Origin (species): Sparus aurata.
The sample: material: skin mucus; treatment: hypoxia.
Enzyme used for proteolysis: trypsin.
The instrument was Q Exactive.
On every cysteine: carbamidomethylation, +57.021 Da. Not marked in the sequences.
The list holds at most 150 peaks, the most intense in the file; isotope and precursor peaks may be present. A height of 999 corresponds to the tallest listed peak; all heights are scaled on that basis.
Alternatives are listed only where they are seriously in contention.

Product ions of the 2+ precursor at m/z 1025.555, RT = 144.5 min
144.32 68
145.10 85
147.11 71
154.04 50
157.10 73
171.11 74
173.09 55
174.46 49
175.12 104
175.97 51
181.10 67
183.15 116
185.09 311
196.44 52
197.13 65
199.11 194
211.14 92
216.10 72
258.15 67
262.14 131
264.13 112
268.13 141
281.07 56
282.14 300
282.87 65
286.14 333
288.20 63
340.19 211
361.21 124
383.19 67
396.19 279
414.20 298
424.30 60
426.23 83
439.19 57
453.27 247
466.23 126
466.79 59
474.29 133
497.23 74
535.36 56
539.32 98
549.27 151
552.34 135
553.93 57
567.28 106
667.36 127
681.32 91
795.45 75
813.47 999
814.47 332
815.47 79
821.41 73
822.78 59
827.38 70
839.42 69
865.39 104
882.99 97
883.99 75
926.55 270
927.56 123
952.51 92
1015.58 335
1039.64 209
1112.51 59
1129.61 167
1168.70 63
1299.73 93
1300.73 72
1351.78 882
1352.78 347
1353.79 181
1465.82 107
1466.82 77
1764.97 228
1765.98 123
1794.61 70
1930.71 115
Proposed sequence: [+42.0106]-AATPTTNPSQLLPLELVDK (0.99)
Modifications: acetylation on the N-terminus
Intensity explained: 70%
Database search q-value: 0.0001
Protein: U6 snRNA-associated Sm-like protein LSm5 (LSM5, A0A671YE74)
Measured neutral mass: 2049.095 Da
Order taken from the database: A1-A2, P8-Q10, P13-E15
Ions assigned: 145.10 (internal-AT-CO), 147.11 (y(1)), 157.10 (a(2)), 171.11 (internal-TP-CO), 173.09 (internal-AT), 181.10 (internal-TP-H2O), 183.15 (internal-LP-CO), 185.09 (b(2)), 199.11 (internal-TP), 211.14 (internal-LP), 216.10 (internal-TN), 258.15 (a(3)), 262.14 (y(2)), 268.13 (b(3)-H2O), 286.14 (b(3)), 340.19 (internal-PLE), 361.21 (y(3)), 383.19 (b(4)), 414.20 (internal-PTTN), 426.23 (internal-PSQL), 453.27 (internal-LPLE), 466.23 (b(5)-H2O), 474.29 (y(4)), 539.32 (internal-PSQLL), 552.34 (internal-PLELV), 567.28 (b(6)-H2O), 667.36 (internal-PLELVD), 681.32 (b(7)-H2O), 795.45 (y(7)-H2O), 813.47 (y(7)), 814.47 (y(7) iso1), 815.47 (y(7) iso2), 882.99 (y(16)++), 926.55 (y(8)), 927.56 (y(8) iso1), 1039.64 (y(9)), 1351.78 (y(12)), 1352.78 (y(12) iso1), 1353.79 (y(12) iso2), 1465.82 (y(13)), 1466.82 (y(13) iso1), 1764.97 (y(16)), 1765.98 (y(16) iso1)